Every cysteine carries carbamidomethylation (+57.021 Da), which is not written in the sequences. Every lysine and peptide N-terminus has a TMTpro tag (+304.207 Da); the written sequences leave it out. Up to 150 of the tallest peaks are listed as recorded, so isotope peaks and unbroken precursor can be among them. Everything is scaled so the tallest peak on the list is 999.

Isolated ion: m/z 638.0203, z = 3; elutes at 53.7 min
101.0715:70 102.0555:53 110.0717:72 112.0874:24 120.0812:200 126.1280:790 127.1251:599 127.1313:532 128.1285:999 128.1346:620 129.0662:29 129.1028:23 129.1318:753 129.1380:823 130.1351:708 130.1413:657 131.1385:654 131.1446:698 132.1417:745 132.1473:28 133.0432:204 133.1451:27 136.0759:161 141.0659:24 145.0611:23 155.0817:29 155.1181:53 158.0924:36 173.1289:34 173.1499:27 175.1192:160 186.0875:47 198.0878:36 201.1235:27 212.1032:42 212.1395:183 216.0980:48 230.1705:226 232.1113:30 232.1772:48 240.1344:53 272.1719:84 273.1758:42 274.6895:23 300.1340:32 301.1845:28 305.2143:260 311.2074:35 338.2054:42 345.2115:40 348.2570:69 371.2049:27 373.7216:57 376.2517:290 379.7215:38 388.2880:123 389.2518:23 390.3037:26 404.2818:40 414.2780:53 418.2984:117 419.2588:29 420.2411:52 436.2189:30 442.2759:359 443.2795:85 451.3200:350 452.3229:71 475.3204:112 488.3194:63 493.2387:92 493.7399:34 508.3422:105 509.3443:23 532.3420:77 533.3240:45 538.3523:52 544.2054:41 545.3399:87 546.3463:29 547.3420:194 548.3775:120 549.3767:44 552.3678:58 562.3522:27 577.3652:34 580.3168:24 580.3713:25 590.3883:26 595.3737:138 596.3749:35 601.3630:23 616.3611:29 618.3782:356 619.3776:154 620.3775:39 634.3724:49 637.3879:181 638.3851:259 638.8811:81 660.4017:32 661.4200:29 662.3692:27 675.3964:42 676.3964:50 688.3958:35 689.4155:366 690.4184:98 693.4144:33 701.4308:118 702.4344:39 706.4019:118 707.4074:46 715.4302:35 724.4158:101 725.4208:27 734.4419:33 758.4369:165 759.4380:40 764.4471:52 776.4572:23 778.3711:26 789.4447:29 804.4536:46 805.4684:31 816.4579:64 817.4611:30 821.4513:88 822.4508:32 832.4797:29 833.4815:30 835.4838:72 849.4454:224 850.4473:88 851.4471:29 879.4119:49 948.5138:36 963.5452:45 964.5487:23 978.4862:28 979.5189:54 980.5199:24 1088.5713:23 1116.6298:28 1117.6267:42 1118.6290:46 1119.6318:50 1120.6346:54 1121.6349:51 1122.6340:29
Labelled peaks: 175.1192 [y1]; 389.2518 [y3]; 488.3194 [y4]; 545.3399 [y5]; 701.4308 [y7]; 816.4579 [y8]; 979.5189 [y9]; 376.2517 [b1]; 475.3204 [b2]; 532.3420 [b3]; 676.3964 [b5]; 804.4536 [b6]; 158.0924 [y1-NH3]; 601.3630 [b4-H2O]; 348.2570 [a1]; 776.4572 [a6]; 101.0715 [imm. Q]; 112.0874 [imm. R-NH3]; 136.0759 [imm. Y]; 305.2143 [intact tag]; 126.1280 [tag reporter]; 127.1251 [tag reporter]; 127.1313 [tag reporter]; 128.1285 [tag reporter]; 128.1346 [tag reporter]; 129.1318 [tag reporter]; 129.1380 [tag reporter]; 130.1351 [tag reporter]; 130.1413 [tag reporter]; 131.1385 [tag reporter]; 131.1446 [tag reporter]; 132.1417 [tag reporter]; 132.1473 [tag reporter]; 133.1451 [tag reporter]; 546.3463 [y5 13C]; 702.4344 [y7 13C]; 817.4611 [y8 13C]; 980.5199 [y9 13C]
Matches:
1) AVGSGQQYDGVGVLTR at M+1 (highly likely)
Formula: C76[13C]7H136N22[15N]2O27
Monoisotopic mass: 1910.0182 Da
Share of listed intensity explained: 57%
Bond coverage: 12 of 15
Stretches of unproven order: S4-G5, G10-V11, L14-T15

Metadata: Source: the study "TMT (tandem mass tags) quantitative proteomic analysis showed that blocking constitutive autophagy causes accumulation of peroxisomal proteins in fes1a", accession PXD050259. Species of origin: Arabidopsis thaliana. The sample: material: seedlings; medium: MS solid medium. enzyme=trypsin. Instrument = Q Exactive HF; fragmentation = HCD.